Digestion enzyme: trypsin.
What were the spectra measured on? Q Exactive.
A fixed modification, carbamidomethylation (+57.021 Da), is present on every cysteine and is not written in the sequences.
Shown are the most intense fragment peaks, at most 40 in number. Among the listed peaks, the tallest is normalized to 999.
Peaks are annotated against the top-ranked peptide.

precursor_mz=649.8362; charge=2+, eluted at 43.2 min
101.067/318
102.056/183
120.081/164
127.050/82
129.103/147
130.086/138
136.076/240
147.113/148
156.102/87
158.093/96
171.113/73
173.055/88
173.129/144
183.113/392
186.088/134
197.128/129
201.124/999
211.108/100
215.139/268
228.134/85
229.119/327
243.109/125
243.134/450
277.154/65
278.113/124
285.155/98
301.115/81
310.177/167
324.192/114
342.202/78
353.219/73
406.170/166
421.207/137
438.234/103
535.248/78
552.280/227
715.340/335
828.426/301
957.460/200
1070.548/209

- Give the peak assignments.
  102.06 (a1); 129.10 (y1-H2O); 130.09 (y1-NH3); 136.08 (Y immonium); 147.11 (y1); 201.12 (a2); 211.11 (b2-H2O); 215.14 (int. LE-CO); 229.12 (b2); 243.11 (int. NQ); 243.13 (int. LE); 277.15 (int. IY); 278.11 (int. YN); 310.18 (y2); 324.19 (b3-H2O); 342.20 (b3); 406.17 (int. YNQ); 421.21 (y3-NH3); 438.23 (y3); 535.25 (y4-NH3); 552.28 (y4); 715.34 (y5); 828.43 (y6); 957.46 (y7); 1070.55 (y8)

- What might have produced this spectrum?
  EVLEIYNQYK
Assignment confidence: 99%